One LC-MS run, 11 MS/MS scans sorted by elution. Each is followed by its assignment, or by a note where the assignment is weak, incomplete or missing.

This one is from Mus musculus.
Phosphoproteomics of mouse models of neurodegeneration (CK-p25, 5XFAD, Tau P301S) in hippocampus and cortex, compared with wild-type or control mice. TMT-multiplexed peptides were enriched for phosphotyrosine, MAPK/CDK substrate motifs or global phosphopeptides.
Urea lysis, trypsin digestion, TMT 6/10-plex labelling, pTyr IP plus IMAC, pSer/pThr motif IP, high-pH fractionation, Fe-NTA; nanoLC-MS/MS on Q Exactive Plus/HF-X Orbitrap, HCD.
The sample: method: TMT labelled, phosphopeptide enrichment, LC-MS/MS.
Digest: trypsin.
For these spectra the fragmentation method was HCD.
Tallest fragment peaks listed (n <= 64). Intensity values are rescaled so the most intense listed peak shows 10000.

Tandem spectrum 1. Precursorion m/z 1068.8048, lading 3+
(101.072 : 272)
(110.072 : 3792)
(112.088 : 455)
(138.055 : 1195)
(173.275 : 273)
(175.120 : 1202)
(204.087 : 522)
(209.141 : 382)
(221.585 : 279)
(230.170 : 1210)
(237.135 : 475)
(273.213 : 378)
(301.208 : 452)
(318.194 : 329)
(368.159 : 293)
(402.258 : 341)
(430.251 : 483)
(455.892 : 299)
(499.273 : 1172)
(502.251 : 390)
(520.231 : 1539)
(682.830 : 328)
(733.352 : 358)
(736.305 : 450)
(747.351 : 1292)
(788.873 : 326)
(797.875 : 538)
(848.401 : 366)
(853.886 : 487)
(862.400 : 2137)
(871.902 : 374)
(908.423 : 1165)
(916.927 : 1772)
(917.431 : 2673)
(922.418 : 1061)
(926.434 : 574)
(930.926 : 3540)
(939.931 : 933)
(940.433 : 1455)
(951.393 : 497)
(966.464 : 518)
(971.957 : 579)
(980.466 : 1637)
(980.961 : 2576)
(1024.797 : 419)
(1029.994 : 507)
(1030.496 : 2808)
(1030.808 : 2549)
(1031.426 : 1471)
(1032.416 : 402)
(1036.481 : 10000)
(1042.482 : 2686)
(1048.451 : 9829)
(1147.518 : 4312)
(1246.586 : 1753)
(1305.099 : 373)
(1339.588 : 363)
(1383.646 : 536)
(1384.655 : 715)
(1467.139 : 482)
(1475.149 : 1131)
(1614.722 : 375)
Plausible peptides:
- (tmt)-AES(ph)GRNHGESQETEHVVPSQSEC(cam)QGR (90%)
- (tmt)-AESGRNHGES(ph)QETEHVVPSQSEC(cam)QGR (10%)
The fragments leave the site open.
Chemical formula: C121[13C]4H200N42[15N]O52PS; Matched intensity: 55%; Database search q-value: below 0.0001
Matched peaks (best match):
| m/z | ion |
|---|---|
| 101.07 | immonium Q |
| 110.07 | immonium H |
| 112.09 | immonium R-NH3 |
| 175.12 | y(1) |
| 209.14 | int HV-CO |
| 230.17 | tag ion |
| 237.14 | int HV |
| 273.21 | a(1) |
| 301.21 | b(1) |
| 368.16 | int TEH |
| 402.26 | a(2) |
| 430.25 | b(2) |
| 499.27 | b(3)-H3PO4 |
| 520.23 | y(4) |
| 682.83 | b(11)-H3PO4++ |
| 736.31 | y(6) |
| 747.35 | b(12)-H3PO4++ |
| 797.88 | b(13)-H3PO4++ |
| 862.40 | b(14)-H3PO4++ |
| 871.90 | y(15)++ |
| 930.93 | b(15)-H3PO4++ |
| 951.39 | y(8) |
| 980.47 | b(16)-H3PO4++ |
| 980.96 | b(16)-H3PO4++ isotope |
| 1029.99 | b(17)-H3PO4++ |
| 1031.43 | y(9)-NH3 |
| 1048.45 | y(9) |
| 1147.52 | y(10) |
| 1246.59 | y(11) |
| 1383.65 | y(12) |
| 1384.66 | y(12) isotope |

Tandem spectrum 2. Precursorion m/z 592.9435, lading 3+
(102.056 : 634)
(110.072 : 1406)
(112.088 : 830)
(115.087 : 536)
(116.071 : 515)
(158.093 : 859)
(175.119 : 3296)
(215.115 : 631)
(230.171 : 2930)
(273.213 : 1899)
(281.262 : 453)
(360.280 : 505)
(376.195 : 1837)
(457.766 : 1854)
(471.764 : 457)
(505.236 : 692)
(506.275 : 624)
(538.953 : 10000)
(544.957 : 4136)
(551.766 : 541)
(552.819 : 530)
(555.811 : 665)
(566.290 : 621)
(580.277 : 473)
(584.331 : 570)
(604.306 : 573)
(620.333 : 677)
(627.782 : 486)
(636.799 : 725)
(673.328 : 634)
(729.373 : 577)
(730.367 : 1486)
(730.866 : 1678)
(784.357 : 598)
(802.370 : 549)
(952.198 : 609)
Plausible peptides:
- (tmt)-LSM(ox)GSRES(ph)VEGSGR (85%)
- (tmt)-LSM(ox)GS(ph)RESVEGSGR (10%)
The fragments leave the site open.
Chemical formula: C64[13C]4H119N21[15N]O29PS; Matched intensity: 32%
Matched peaks (best match):
| m/z | ion |
|---|---|
| 102.06 | immonium E |
| 112.09 | immonium R-NH3 |
| 158.09 | y(1)-NH3 |
| 175.12 | y(1) |
| 215.12 | y(2)-NH3 |
| 230.17 | tag ion |
| 376.20 | y(4) |
| 505.24 | y(5) |
| 551.77 | y(11)-H3PO4++ |
| 604.31 | y(6) |
| 636.80 | b(9)++ |
| 673.33 | y(7)-H3PO4 |
| 802.37 | y(8)-H3PO4 |

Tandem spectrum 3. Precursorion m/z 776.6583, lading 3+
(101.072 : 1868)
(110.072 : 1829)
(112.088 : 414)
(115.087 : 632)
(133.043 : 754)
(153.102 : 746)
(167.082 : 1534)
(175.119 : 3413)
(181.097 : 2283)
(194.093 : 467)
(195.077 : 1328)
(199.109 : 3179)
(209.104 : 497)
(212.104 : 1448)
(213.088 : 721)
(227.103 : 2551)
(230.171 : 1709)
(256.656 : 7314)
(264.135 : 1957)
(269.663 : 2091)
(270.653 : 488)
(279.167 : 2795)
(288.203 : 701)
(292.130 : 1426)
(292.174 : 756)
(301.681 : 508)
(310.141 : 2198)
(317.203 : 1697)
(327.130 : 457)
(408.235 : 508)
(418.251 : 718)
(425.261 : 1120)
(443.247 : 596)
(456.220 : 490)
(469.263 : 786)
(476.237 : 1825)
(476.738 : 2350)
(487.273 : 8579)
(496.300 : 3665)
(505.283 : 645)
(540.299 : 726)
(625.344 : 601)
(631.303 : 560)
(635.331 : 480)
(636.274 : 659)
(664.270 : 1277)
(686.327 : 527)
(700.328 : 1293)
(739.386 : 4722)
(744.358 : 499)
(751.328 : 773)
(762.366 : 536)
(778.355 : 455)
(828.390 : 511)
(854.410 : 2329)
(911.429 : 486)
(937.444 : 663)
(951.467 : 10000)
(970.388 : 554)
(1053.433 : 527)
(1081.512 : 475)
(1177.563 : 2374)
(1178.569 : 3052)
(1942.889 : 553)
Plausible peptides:
- (tmt)-STS(ph)PC(cam)QT(ph)PEPDNEAHIR (99%)
Chemical formula: C86[13C]4H145N26[15N]O39P2S; Matched intensity: 60%; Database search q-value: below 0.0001
Matched peaks:
| m/z | ion |
|---|---|
| 101.07 | immonium Q |
| 110.07 | immonium H |
| 112.09 | immonium R-NH3 |
| 133.04 | immonium C(cam) |
| 175.12 | y(1) |
| 199.11 | int PE-CO |
| 209.10 | int AH |
| 213.09 | int PD |
| 227.10 | int PE |
| 230.17 | tag ion |
| 288.20 | y(2) |
| 317.20 | b(1) |
| 327.13 | int PDN |
| 408.24 | y(3)-NH3 |
| 418.25 | b(2) |
| 425.26 | y(3) |
| 476.24 | y(8)++ |
| 487.27 | b(3)-H3PO4 |
| 496.30 | y(4) |
| 625.34 | y(5) |
| 664.27 | int PDNEAH |
| 739.39 | y(6) |
| 744.36 | b(5)-H3PO4 |
| 854.41 | y(7) |
| 951.47 | y(8) |
| 970.39 | b(6) |
| 1053.43 | b(7)-H3PO4 |
| 1177.56 | y(10) |
| 1178.57 | y(10) isotope |

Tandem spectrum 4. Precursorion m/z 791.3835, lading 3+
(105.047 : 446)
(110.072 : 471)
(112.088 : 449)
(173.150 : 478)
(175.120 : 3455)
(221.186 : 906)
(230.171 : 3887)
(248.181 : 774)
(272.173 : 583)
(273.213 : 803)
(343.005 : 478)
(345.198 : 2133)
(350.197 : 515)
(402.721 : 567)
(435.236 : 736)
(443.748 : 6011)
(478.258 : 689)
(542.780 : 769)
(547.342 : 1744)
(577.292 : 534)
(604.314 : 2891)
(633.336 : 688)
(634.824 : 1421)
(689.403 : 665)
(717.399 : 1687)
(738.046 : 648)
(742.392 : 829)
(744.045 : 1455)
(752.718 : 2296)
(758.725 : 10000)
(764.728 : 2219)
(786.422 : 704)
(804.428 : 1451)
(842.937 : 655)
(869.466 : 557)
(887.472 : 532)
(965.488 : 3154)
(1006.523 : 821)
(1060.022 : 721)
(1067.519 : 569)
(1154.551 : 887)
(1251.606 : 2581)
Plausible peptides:
- (tmt)-DTASLSTTPSES(ph)PRAQATSR (99%)
Chemical formula: C90[13C]4H160N28[15N]O40P; Matched intensity: 67%
Matched peaks:
| m/z | ion |
|---|---|
| 112.09 | immonium R-NH3 |
| 175.12 | y(1) |
| 230.17 | tag ion |
| 345.20 | b(1) |
| 435.24 | y(8)-NH3++ |
| 443.75 | y(8)++ |
| 478.26 | y(9)-H3PO4++ |
| 542.78 | y(10)-H3PO4++ |
| 604.31 | b(4) |
| 633.34 | y(6) |
| 634.82 | y(12)-H3PO4++ |
| 689.40 | a(5) |
| 717.40 | b(5) |
| 758.73 | prec-H3PO4+++ |
| 786.42 | b(6)-H2O |
| 804.43 | b(6) |
| 869.47 | y(8)-NH3 |
| 887.47 | b(7)-H2O |
| 965.49 | y(19)-H3PO4++ |
| 1006.52 | b(8) |

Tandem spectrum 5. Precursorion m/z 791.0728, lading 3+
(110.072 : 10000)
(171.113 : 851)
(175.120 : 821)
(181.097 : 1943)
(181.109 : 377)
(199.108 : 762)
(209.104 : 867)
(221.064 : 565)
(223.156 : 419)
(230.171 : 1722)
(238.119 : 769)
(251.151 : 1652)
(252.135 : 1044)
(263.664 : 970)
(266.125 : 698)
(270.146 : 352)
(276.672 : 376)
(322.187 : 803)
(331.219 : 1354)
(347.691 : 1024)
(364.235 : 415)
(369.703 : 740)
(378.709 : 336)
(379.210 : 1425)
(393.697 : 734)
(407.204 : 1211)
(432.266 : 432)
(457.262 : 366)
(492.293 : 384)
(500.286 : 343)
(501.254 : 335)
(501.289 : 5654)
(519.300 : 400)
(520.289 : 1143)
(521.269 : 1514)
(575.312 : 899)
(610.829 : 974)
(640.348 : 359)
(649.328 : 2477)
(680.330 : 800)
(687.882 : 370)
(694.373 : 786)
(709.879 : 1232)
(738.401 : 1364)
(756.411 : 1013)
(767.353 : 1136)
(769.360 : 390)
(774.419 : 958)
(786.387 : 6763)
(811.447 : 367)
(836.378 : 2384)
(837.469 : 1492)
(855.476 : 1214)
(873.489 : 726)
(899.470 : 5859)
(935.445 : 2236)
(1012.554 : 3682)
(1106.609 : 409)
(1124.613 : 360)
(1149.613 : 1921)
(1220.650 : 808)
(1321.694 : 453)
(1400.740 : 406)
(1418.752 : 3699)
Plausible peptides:
- (tmt)-TTS(ph)PASVPTAHLIHQTTGSR (98%)
Chemical formula: C95[13C]4H165N29[15N]O35P; Matched intensity: 86%; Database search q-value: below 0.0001
Matched peaks:
| m/z | ion |
|---|---|
| 110.07 | immonium H |
| 171.11 | int PT-CO |
| 175.12 | y(1) |
| 181.10 | int PT-H2O |
| 181.11 | int AH-CO |
| 199.11 | int PT |
| 209.10 | int AH |
| 223.16 | int HL-CO |
| 230.17 | tag ion |
| 251.15 | int HL |
| 252.14 | y(5)-H2O++ |
| 266.13 | int HQ |
| 270.15 | int PTA |
| 322.19 | int AHL |
| 331.22 | b(1) |
| 364.24 | int HLI |
| 379.21 | int IHQ |
| 393.70 | y(7)++ |
| 407.20 | int PTAH |
| 432.27 | b(2) |
| 492.29 | int LIHQ |
| 501.29 | b(3)-H3PO4 |
| 520.29 | int PTAHL |
| 521.27 | y(5) |
| 575.31 | y(10)++ |
| 610.83 | y(11)++ |
| 649.33 | y(6) |
| 680.33 | b(11)++ |
| 687.88 | b(12)-H3PO4++ |
| 709.88 | y(13)++ |
| 756.41 | b(6)-H3PO4 |
| 767.35 | b(5) |
| 769.36 | y(7)-NH3 |
| 786.39 | y(7) |
| 836.38 | b(6)-H2O |
| 855.48 | b(7)-H3PO4 |
| 899.47 | y(8) |
| 935.45 | b(7)-H2O |
| 1012.55 | y(9) |
| 1124.61 | b(10)-H3PO4 |
| 1149.61 | y(10) |
| 1220.65 | y(11) |
| 1321.69 | y(12) |
| 1400.74 | y(13)-H2O |
| 1418.75 | y(13) |

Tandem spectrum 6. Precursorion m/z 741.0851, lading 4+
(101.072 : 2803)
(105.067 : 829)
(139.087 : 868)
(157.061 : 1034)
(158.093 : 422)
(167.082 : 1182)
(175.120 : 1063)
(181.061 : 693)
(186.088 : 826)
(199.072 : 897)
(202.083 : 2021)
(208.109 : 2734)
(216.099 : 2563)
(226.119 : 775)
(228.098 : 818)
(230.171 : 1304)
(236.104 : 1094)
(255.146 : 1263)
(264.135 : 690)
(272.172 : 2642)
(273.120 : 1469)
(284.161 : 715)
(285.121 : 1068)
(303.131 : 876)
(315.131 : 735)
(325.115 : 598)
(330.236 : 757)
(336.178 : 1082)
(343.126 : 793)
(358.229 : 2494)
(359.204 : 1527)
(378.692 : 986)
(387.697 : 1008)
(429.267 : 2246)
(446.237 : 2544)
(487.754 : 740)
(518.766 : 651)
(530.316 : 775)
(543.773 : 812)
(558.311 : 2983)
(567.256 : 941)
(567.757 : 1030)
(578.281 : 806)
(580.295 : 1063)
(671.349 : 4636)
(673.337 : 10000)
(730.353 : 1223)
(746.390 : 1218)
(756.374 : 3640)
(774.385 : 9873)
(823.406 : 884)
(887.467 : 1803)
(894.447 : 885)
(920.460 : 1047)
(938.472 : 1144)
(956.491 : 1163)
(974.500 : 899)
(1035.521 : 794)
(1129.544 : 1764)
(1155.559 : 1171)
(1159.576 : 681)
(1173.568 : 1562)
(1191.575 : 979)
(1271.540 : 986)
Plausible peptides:
- (tmt)-QAEDTISNASSQLSS(ph)PPTS(ph)PQSSPR (50%)
- (tmt)-QAEDTISNASSQLS(ph)SPPTS(ph)PQSSPR (15%)
- (tmt)-QAEDTISNASSQLSS(ph)PPT(ph)SPQSSPR (10%)
- (tmt)-QAEDTISNASS(ph)QLSSPPTS(ph)PQSSPR (5%)
The fragments leave the site open.
Matched peaks (best match):
| m/z | ion |
|---|---|
| 101.07 | immonium Q |
| 158.09 | y(1)-NH3 |
| 175.12 | y(1) |
| 186.09 | int NA |
| 202.08 | int SN |
| 216.10 | int SQ |
| 226.12 | int PQ |
| 230.17 | tag ion |
| 255.15 | y(2)-NH3 |
| 272.17 | y(2) |
| 273.12 | int SNA |
| 285.12 | int SSQ-H2O |
| 303.13 | int SSQ |
| 330.24 | a(1) |
| 336.18 | y(6)++ |
| 358.23 | b(1) |
| 359.20 | y(3) |
| 429.27 | b(2) |
| 446.24 | y(4) |
| 530.32 | a(3) |
| 558.31 | b(3) |
| 567.26 | y(10)++ |
| 567.76 | y(10)++ isotope |
| 671.35 | y(6) |
| 673.34 | b(4) |
| 746.39 | a(5) |
| 756.37 | b(5)-H2O |
| 774.39 | b(5) |
| 887.47 | b(6) |
| 938.47 | y(9)-H3PO4 |
| 956.49 | b(7)-H2O |
| 974.50 | b(7) |
| 1035.52 | y(10)-H3PO4 |
| 1159.58 | b(9) |

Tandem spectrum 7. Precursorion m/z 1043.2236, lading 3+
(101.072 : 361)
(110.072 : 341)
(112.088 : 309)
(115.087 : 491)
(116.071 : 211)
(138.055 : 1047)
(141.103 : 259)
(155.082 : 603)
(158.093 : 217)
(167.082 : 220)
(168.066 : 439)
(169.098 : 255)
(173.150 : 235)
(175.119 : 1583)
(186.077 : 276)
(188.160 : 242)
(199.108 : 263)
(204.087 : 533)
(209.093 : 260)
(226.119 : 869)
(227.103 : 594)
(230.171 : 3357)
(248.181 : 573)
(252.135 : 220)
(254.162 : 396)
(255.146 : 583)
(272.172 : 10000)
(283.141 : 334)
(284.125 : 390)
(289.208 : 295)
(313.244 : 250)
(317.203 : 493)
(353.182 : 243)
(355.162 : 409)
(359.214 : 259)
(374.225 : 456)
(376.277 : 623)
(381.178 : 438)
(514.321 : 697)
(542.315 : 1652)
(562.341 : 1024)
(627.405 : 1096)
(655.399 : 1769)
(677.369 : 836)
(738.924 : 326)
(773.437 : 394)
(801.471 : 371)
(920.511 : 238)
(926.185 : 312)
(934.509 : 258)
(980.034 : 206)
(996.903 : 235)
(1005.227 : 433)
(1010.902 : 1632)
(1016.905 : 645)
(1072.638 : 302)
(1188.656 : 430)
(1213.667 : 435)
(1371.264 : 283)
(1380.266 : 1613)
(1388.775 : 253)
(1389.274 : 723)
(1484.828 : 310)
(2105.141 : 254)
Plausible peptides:
- (tmt)-SGPALPPEGTLARS(ph)PSIDSIQK(tmt)DPR (85%)
Chemical formula: C127[13C]8H226N35[15N]2O45P; Matched intensity: 62%; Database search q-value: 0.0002
Matched peaks:
| m/z | ion |
|---|---|
| 101.07 | immonium Q |
| 112.09 | immonium R-NH3 |
| 141.10 | int PA-CO |
| 155.08 | int GP |
| 158.09 | y(1)-NH3 |
| 169.10 | int PA |
| 175.12 | y(1) |
| 199.11 | int PE-CO |
| 209.09 | int PE-H2O |
| 226.12 | int GPA |
| 227.10 | int PE |
| 230.17 | tag ion |
| 254.16 | y(2)-H2O |
| 255.15 | y(2)-NH3 |
| 272.17 | y(2) |
| 284.13 | int PEG |
| 289.21 | a(1) |
| 317.20 | b(1) |
| 374.23 | b(2) |
| 381.18 | int PPEG |
| 514.32 | a(4) |
| 542.32 | b(4) |
| 627.41 | a(5) |
| 655.40 | b(5) |
| 738.92 | b(13)++ |
| 773.44 | b(14)-H3PO4++ |
| 1072.64 | y(7) |
| 1484.83 | y(11) |

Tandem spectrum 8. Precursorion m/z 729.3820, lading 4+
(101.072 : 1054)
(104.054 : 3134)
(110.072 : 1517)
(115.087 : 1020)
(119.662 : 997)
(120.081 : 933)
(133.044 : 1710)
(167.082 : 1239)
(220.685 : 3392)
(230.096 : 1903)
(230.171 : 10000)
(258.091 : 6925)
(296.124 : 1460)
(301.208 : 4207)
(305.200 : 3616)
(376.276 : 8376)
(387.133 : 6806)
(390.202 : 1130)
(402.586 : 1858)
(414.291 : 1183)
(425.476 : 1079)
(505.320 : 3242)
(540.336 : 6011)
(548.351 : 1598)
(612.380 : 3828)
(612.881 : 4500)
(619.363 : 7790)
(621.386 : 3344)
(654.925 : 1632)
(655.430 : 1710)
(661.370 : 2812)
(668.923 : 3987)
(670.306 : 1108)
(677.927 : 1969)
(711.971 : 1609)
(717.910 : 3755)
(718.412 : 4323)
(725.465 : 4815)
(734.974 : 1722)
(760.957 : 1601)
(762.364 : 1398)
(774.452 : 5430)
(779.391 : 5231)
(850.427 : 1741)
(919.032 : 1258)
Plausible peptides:
- (tmt)-ALGS(ph)PTK(tmt)QLLPC(cam)EMAC(cam)NEK(tmt) (98%)
Chemical formula: C113[13C]12H212N28[15N]3O39PS3; Matched intensity: 76%; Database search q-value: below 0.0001
Matched peaks:
| m/z | ion |
|---|---|
| 101.07 | immonium Q |
| 104.05 | immonium M |
| 133.04 | immonium C(cam) |
| 230.10 | int PC(cam)-CO |
| 230.17 | tag ion |
| 258.09 | int PC(cam) |
| 301.21 | b(1) |
| 376.28 | y(1) |
| 387.13 | int PC(cam)E |
| 390.20 | y(4)++ |
| 414.29 | b(2) |
| 505.32 | y(2) |
| 540.34 | b(4)-H3PO4 |
| 548.35 | b(7)-H3PO4++ |
| 612.38 | b(8)-H3PO4++ |
| 612.88 | b(8)-H3PO4++ isotope |
| 619.36 | y(3) |
| 661.37 | b(8)++ |
| 668.92 | b(9)-H3PO4++ |
| 717.91 | b(9)++ |
| 718.41 | b(9)++ isotope |
| 725.47 | b(10)-H3PO4++ |
| 762.36 | y(4)-NH3 |
| 774.45 | b(10)++ |
| 779.39 | y(4) |
| 850.43 | y(5) |

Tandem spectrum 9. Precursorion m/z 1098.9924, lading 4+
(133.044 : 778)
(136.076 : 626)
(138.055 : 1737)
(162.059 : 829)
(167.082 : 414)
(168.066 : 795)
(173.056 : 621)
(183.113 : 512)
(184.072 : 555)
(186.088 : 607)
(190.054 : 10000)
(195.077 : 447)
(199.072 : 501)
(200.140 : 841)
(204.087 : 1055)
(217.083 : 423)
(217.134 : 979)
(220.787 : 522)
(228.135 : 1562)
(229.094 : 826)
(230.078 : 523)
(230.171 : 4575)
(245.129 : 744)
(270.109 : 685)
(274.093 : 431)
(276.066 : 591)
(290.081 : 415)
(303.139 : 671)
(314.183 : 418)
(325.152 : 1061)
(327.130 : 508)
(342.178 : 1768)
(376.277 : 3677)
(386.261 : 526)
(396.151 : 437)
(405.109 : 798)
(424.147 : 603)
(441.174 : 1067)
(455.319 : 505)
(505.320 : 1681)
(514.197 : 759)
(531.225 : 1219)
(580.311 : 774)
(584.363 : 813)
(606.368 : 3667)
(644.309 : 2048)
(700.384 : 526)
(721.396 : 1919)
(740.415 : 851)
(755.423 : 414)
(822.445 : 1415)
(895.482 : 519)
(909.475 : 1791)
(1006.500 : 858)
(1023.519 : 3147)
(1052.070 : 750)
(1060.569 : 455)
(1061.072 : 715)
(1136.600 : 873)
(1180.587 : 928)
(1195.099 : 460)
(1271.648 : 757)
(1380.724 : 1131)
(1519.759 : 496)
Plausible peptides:
- (ac)-M(ox)LNNLTDC(cam)EDGDGGANPGDGNPK(tmt)ESS(ph)PFINSTDTEK(tmt) (70%)
- (ac)-M(ox)LNNLTDC(cam)EDGDGGANPGDGNPK(tmt)ES(ph)SPFINSTDTEK(tmt) (20%)
The fragments leave the site open.
Matched peaks (best match):
| m/z | ion |
|---|---|
| 133.04 | immonium C(cam) |
| 162.06 | a(1) |
| 173.06 | int DG |
| 186.09 | int AN |
| 190.05 | b(1) |
| 199.07 | int TD-H2O |
| 200.14 | int LN-CO |
| 217.08 | int TD |
| 217.13 | int PF-CO |
| 228.14 | int LN |
| 229.09 | int NN |
| 230.08 | int GDG |
| 230.17 | tag ion |
| 245.13 | int PF |
| 270.11 | int PGD |
| 276.07 | int DC(cam) |
| 290.08 | int C(cam)E |
| 303.14 | b(2) |
| 327.13 | int PGDG |
| 342.18 | int LNN |
| 376.28 | y(1) |
| 405.11 | int DC(cam)E |
| 441.17 | int PGDGN |
| 455.32 | int PK(tmt) |
| 505.32 | y(2) |
| 514.20 | b(4)-NH3 |
| 531.23 | b(4) |
| 580.31 | b(5)-CH4SO |
| 584.36 | int PK(tmt)E |
| 606.37 | y(3) |
| 644.31 | b(5) |
| 721.40 | y(4) |
| 822.45 | y(5) |
| 909.48 | y(6) |
| 1006.50 | y(7)-NH3 |
| 1023.52 | y(7) |
| 1060.57 | y(15)-H3PO4++ |
| 1061.07 | y(15)-H3PO4++ isotope |
| 1136.60 | y(8) |
| 1195.10 | y(17)++ |
| 1380.72 | y(10) |

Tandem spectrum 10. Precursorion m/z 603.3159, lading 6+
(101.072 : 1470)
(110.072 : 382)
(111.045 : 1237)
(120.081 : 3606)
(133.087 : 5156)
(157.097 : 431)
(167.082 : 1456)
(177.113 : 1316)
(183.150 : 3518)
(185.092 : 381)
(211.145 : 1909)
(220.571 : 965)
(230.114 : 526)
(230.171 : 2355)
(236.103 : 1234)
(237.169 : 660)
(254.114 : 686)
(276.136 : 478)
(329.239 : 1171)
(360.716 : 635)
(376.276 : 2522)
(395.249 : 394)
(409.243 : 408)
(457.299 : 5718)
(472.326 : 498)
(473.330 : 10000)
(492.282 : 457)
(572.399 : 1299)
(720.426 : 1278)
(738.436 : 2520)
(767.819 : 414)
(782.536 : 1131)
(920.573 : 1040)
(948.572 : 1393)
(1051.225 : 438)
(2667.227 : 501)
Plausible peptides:
- (tmt)-VQPPSPLPSSIDSNSS(ph)PEEATQFQPIVPK(tmt) (35%)
- (tmt)-VQPPSPLPS(ph)SIDSNSSPEEATQFQPIVPK(tmt) (15%)
- (tmt)-VQPPSPLPSS(ph)IDSNSSPEEATQFQPIVPK(tmt) (10%)
- (tmt)-VQPPSPLPSSIDS(ph)NSSPEEATQFQPIVPK(tmt) (10%)
The fragments leave the site open.
Matched peaks (best match):
| m/z | ion |
|---|---|
| 101.07 | immonium Q |
| 120.08 | immonium F |
| 157.10 | int PS-CO |
| 167.08 | int PS-H2O |
| 183.15 | int PL-CO |
| 185.09 | int PS |
| 211.15 | int PL |
| 230.11 | int TQ |
| 230.17 | tag ion |
| 237.17 | y(2)++ |
| 276.14 | int QF |
| 329.24 | b(1) |
| 376.28 | y(1) |
| 457.30 | b(2) |
| 473.33 | y(2) |
| 492.28 | int PPSPL |
| 572.40 | y(3) |
| 720.43 | b(5)-H2O |
| 738.44 | b(5) |
| 782.54 | y(5) |
| 920.57 | a(7) |
| 948.57 | b(7) |

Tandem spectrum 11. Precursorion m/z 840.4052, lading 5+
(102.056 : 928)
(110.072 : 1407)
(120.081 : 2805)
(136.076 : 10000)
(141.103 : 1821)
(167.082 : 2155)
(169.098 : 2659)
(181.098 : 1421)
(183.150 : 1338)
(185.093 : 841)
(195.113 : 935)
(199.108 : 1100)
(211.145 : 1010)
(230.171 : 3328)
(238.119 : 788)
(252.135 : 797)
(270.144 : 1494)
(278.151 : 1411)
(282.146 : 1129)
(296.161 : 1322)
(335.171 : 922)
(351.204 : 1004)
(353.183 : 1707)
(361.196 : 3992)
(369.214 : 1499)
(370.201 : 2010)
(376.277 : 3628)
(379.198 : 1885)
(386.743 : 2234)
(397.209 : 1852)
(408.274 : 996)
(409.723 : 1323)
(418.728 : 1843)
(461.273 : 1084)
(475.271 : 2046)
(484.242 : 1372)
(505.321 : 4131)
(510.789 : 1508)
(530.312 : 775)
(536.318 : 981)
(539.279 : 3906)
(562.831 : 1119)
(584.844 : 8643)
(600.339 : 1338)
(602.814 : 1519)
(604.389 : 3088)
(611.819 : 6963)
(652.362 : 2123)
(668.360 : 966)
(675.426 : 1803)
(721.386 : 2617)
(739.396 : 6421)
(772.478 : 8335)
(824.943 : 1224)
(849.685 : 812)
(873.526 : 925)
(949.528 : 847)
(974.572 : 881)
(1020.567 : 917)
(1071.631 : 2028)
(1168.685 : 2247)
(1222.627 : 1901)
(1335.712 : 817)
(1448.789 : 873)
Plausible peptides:
- (tmt)-GHDLSPLASDILTNTS(ph)GSM(ox)DEGDDYLPPTTPAVEK(tmt) (25%)
- (tmt)-GHDLSPLASDILTNTSGS(ph)M(ox)DEGDDYLPPTTPAVEK(tmt) (25%)
- (tmt)-GHDLSPLASDILT(ph)NTSGSM(ox)DEGDDYLPPTTPAVEK(tmt) (20%)
- (tmt)-GHDLSPLASDILTNT(ph)SGSM(ox)DEGDDYLPPTTPAVEK(tmt) (15%)
The fragments leave the site open.
Matched peaks (best match):
| m/z | ion |
|---|---|
| 102.06 | immonium E |
| 110.07 | immonium H |
| 136.08 | immonium Y |
| 141.10 | int PA-CO |
| 167.08 | int SP-H2O |
| 169.10 | int PA |
| 181.10 | int PT-H2O |
| 183.15 | int PL-CO |
| 185.09 | int SP |
| 195.11 | int PP |
| 199.11 | int PT |
| 211.15 | int PL |
| 230.17 | tag ion |
| 270.14 | b(3)++ |
| 278.15 | int PPT-H2O |
| 296.16 | int PPT |
| 361.20 | b(5)-H2O++ |
| 369.21 | int SPLA |
| 370.20 | b(5)++ |
| 376.28 | y(1) |
| 386.74 | y(5)++ |
| 397.21 | int PPTT |
| 409.72 | b(6)-H2O++ |
| 418.73 | b(6)++ |
| 475.27 | b(7)++ |
| 484.24 | int PLASD |
| 505.32 | y(2) |
| 510.79 | b(8)++ |
| 536.32 | y(8)++ |
| 539.28 | b(3) |
| 584.84 | y(9)++ |
| 602.81 | b(10)-H2O++ |
| 604.39 | y(3) |
| 611.82 | b(10)++ |
| 652.36 | b(4) |
| 668.36 | b(11)++ |
| 675.43 | y(4) |
| 721.39 | b(5)-H2O |
| 739.40 | b(5) |
| 772.48 | y(5) |
| 873.53 | y(6) |
| 949.53 | b(7) |
| 974.57 | y(7) |
| 1020.57 | b(8) |
| 1071.63 | y(8) |
| 1168.69 | y(9) |
| 1222.63 | b(10) |
| 1335.71 | b(11) |
| 1448.79 | b(12) |